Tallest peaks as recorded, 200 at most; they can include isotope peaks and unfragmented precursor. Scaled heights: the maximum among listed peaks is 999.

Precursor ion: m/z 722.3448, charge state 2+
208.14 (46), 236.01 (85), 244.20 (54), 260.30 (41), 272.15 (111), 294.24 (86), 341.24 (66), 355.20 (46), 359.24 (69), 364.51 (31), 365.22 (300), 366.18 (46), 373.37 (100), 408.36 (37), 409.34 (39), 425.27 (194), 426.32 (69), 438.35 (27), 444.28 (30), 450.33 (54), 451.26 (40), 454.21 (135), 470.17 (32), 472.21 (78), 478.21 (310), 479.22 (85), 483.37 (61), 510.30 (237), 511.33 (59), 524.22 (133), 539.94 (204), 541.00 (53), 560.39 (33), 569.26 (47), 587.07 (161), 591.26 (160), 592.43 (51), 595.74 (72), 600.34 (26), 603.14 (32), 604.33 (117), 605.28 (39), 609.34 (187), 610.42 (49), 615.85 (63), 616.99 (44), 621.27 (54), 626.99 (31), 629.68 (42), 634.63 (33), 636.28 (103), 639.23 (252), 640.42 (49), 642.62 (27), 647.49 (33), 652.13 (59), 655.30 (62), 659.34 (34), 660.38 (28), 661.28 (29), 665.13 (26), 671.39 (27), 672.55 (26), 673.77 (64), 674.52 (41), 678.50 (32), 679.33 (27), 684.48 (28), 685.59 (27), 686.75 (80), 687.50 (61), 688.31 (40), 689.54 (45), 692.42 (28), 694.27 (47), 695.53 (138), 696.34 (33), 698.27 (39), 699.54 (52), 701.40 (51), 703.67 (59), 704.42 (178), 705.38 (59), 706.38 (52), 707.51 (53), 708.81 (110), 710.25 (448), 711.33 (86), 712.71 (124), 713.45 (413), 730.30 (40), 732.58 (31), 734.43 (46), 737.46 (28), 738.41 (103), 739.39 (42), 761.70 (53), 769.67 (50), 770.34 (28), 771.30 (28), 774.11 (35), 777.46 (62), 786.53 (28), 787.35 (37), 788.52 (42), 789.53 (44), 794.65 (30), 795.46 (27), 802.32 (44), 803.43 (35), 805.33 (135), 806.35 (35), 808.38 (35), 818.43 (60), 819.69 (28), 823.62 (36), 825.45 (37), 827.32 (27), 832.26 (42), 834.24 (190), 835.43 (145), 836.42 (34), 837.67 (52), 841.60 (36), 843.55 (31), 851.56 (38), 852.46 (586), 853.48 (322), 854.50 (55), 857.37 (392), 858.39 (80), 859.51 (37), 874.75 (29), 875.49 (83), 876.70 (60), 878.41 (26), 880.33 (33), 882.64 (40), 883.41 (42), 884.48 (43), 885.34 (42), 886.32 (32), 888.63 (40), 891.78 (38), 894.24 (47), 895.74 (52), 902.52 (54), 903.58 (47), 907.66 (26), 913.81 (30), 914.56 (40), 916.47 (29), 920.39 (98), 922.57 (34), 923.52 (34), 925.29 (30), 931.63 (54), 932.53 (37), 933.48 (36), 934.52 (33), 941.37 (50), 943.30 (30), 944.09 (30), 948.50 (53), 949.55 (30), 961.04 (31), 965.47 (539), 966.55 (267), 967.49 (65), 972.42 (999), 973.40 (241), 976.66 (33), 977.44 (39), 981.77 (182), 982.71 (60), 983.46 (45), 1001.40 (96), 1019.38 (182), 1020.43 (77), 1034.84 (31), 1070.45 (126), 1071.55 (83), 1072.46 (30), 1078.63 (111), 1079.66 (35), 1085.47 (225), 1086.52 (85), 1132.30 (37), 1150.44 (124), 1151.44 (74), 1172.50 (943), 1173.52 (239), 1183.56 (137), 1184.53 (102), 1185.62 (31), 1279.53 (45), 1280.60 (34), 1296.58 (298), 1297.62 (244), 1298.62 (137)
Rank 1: DGVSLDFADVMFK
Confidence: firm
Molecular formula: C65H98N14O21S
Calculated monoisotopic mass: 1442.6752 Da
Precursor error: -0.1 ppm
Matched intensity: 36%
Bonds covered: 10 of 12
Fragment annotation: 294.24 [y2]; 425.27 [y3]; 524.22 [y4]; 639.23 [y5]; 710.25 [y6]; 857.37 [y7]; 972.42 [y8]; 1085.47 [y9]; 1172.50 [y10]; 636.28 [y11 2+]; 272.15 [b3]; 472.21 [b5]; 805.33 [b8]; 920.39 [b9]; 1019.38 [b10]; 1150.44 [b11]; 621.27 [y5-H2O]; 454.21 [b5-H2O]; 787.35 [b8-H2O]; 1001.40 [b10-H2O]; 1279.53 [b12-H2O]; 587.07 [b6 or y10 2+]; 713.45 [prec-H2O 2+]; 426.32 [y3 isotope]; 640.42 [y5 isotope]; 711.33 [y6 isotope]; 806.35 [b8 isotope]; 858.39 [y7 isotope]; 973.40 [y8 isotope]; 1020.43 [b10 isotope]; 1086.52 [y9 isotope]; 1151.44 [b11 isotope]; 1173.52 [y10 isotope]; 1280.60 [b12-H2O isotope]

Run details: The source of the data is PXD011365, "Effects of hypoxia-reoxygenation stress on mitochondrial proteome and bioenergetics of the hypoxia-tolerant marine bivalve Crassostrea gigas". Sample organism: Magallana gigas. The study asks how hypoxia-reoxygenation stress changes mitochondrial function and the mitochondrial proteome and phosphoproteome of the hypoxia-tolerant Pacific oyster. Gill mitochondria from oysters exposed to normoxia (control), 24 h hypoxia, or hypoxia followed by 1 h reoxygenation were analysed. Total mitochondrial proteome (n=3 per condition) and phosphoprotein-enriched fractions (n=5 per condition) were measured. Recorded for this sample: material: gill mitochondria; extract: phosphoprotein-enriched mitochondrial proteins. Proteolytic enzyme: trypsin. Spectra were acquired by CID fragmentation. Fragment m/z values are accurate only to about 0.5.